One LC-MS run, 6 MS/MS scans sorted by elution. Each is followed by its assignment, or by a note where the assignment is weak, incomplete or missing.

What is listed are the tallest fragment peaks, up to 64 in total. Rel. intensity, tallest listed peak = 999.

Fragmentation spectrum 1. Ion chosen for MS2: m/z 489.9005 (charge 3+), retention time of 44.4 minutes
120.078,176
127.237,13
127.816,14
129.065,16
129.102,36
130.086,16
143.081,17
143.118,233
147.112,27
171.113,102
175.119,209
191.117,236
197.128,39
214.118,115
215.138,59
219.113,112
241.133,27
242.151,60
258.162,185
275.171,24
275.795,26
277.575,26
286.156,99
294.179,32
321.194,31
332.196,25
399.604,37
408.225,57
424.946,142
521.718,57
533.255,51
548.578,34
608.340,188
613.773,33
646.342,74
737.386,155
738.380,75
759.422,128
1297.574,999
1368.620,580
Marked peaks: no ion series assigned
Suggested sequence: no confident match

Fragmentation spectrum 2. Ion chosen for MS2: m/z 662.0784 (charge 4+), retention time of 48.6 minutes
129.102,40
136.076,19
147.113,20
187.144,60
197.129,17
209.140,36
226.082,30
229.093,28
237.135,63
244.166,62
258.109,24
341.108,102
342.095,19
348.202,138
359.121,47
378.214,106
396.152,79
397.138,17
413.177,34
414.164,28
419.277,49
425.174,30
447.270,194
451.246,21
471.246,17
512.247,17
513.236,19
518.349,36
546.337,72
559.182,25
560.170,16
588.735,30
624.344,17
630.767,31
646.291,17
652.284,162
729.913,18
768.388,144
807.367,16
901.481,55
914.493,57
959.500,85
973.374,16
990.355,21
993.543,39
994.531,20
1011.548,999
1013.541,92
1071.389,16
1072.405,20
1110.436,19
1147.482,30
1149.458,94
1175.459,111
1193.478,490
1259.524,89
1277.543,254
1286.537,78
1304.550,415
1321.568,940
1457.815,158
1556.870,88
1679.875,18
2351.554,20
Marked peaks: 147.113 [y1], 244.166 [y2], 914.493 [y8], 1011.548 [y9], 624.344 [y11^2], 1457.815 [y13], 1556.870 [y14], 359.121 [b3], 990.355 [b9], 129.102 [y1-H2O], 993.543 [y9-H2O], 994.531 [y9-NH3], 226.082 [b2-H2O], 341.108 [b3-H2O], 342.095 [b3-NH3], 559.182 [b5-H2O], 560.170 [b5-NH3], 348.202 [internal-PIH], 414.164 [internal-PSN[Deamidated]N], 447.270 [internal-VPIH]
Suggested sequence: ENDMSPSN[Deamidated]NVVPIHVPPTTENKPK (prob. 45%); alternatively ENDMSPSNN[Deamidated]VVPIHVPPTTENKPK (prob. 40%)
From protein: Ras-related protein Rab-11A (RAB11A, P62491)

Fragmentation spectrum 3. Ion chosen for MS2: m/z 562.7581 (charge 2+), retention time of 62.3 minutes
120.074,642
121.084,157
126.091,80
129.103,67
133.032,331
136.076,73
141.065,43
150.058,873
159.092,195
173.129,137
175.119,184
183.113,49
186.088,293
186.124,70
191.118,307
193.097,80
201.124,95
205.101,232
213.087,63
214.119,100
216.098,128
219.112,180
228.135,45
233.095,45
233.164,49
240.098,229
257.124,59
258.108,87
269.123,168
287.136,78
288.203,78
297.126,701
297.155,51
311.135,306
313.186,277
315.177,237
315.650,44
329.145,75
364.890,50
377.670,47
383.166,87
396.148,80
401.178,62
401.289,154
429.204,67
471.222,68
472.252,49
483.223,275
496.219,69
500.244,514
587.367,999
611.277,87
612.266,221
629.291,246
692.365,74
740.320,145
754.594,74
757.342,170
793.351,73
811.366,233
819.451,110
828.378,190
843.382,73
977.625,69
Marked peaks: 150.058 [y1], 297.126 [y2], 496.219 [y4], 186.088 [b2], 287.136 [b3], 401.178 [b4], 500.244 [b5], 629.291 [b6], 757.342 [b7], 828.378 [b8], 269.123 [b3-H2O], 383.166 [b4-H2O], 483.223 [b5-NH3], 611.277 [b6-H2O], 612.266 [b6-NH3], 740.320 [b7-NH3], 811.366 [b8-NH3], 472.252 [a5], 311.135 [internal-EQA-H2O], 329.145 [internal-EQA], 471.222 [internal-NVEQ]
Suggested sequence: NATNVEQAFM (prob. 99%)
Monoisotopic mass: 1123.4968 Da
Explained intensity: 44%
Bond coverage: 8 of 9
Residues the ladder does not order: N1-A2

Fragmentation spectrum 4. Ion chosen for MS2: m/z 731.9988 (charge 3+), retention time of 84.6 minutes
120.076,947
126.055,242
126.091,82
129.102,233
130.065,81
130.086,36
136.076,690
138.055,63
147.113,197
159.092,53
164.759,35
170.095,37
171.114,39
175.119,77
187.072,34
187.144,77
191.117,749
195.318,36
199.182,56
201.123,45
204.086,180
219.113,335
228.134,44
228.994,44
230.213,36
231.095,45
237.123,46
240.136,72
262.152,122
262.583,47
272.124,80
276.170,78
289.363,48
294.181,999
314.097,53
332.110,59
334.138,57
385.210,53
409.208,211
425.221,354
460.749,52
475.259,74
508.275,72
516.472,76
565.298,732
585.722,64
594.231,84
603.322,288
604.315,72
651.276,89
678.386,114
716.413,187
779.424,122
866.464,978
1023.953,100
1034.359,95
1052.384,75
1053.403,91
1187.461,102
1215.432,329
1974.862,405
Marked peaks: 147.113 [y1], 294.181 [y2], 409.208 [y3], 508.275 [y4], 565.298 [y5], 678.386 [y6], 779.424 [y7], 866.464 [y8], 1023.953 [y18^2], 219.113 [b2], 334.138 [b3], 1052.384 [b9], 1215.432 [b10], 129.102 [y1-H2O], 130.086 [y1-NH3], 276.170 [y2-H2O], 425.221 [y8-NH3^2], 1034.359 [b9-H2O], 191.117 [a2], 171.114 [internal-IG], 187.072 [internal-AD], 201.123 [internal-IS], 272.124 [internal-GVD], 385.210 [internal-IGVD], 136.076 [imm(Y)]
Suggested sequence: FADDTYTESYISTIGVDFK + a sodium ion in place of a proton (+21.982 Da) (site open) (prob. 90%)

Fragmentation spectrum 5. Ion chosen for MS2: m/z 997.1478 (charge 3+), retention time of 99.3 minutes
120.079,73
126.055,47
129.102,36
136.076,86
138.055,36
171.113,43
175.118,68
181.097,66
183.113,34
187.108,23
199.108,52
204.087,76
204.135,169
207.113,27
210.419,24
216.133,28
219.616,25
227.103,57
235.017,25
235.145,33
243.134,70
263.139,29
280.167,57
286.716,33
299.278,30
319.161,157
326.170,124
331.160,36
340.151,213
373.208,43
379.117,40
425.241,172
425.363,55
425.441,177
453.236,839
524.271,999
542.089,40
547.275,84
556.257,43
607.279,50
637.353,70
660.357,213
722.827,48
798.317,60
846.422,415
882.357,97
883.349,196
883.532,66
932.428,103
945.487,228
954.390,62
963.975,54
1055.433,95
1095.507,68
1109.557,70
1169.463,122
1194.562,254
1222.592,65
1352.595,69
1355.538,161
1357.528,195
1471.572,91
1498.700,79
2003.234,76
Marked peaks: 204.135 [y2], 319.161 [y3], 547.275 [y5], 660.357 [y6], 846.422 [y8], 945.487 [y9], 1222.592 [y11], 1498.700 [y13], 216.133 [b2], 331.160 [b3], 607.279 [b5], 932.428 [b8], 1095.507 [b9], 1194.562 [b10], 129.102 [y1-H2O], 187.108 [y2-NH3], 199.108 [b2-NH3], 326.170 [internal-PEV], 120.079 [imm(F)], 136.076 [imm(Y)]
Suggested sequence: SKDEFPEVYVPTVFENYVADIEVDGK (prob. 99%)
Monoisotopic mass: 2988.4281 Da
Explained intensity: 32%
Bond coverage: 14 of 25
From protein: Rho-related GTP-binding protein RhoB (RHOB, P62745)
Residues the ladder does not order: S1-K2, E4-F5, P6-V8, P11-V13, F14-E15, N16-Y17, A19-D20, E22-V23, G25-K26

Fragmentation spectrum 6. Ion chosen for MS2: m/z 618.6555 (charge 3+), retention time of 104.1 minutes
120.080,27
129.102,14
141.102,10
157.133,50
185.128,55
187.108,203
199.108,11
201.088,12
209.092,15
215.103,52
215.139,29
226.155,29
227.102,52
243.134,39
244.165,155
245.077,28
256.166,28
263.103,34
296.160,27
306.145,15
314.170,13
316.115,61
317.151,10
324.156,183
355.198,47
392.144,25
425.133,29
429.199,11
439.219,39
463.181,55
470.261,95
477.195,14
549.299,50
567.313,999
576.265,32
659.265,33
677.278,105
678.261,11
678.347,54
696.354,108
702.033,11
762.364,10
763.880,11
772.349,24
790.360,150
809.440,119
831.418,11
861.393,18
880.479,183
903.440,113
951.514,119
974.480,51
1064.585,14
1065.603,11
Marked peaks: 244.165 [y2], 187.108 [y3^2], 470.261 [y4], 567.313 [y5], 696.354 [y6], 809.440 [y7], 880.479 [y8], 951.514 [y9], 1064.585 [y10], 215.103 [b2], 477.195 [b4], 677.278 [b6], 790.360 [b7], 903.440 [b8], 974.480 [b9], 129.102 [y1-H2O], 226.155 [y2-H2O], 355.198 [y3-H2O], 549.299 [y5-H2O], 678.347 [y6-H2O], 659.265 [b6-H2O], 772.349 [b7-H2O], 762.364 [a7], 157.133 [internal-AI-CO], 185.128 [internal-AI], 199.108 [internal-EP-CO], 201.088 [internal-EA], 209.092 [internal-EP-H2O], 215.139 [internal-LE-CO], 227.102 [internal-EP], 243.134 [internal-LE], 245.077 [internal-DE], 256.166 [internal-LAA], 263.103 [internal-FD], 296.160 [internal-EAI-H2O], 306.145 [internal-EPP-H2O], 314.170 [internal-EAI], 316.115 [internal-DEA], 324.156 [internal-EPP], 392.144 [internal-FDE], 429.199 [internal-DEAI], 463.181 [internal-FDEA], 120.080 [imm(F)]
Suggested sequence: N[Deamidated]VFDEAILAALEPPEPK (prob. 99%)
Monoisotopic mass: 1852.9458 Da
Explained intensity: 95%
Bond coverage: 12 of 16
Residues the ladder does not order: N1-V2, F3-D4, E5-A6, P16-K17

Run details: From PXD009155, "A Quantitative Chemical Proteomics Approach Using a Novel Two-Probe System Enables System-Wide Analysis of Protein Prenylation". Organisms in this study: Homo sapiens and Mus musculus. The peptides come from proteins digested with trypsin. Instrument used: Q Exactive.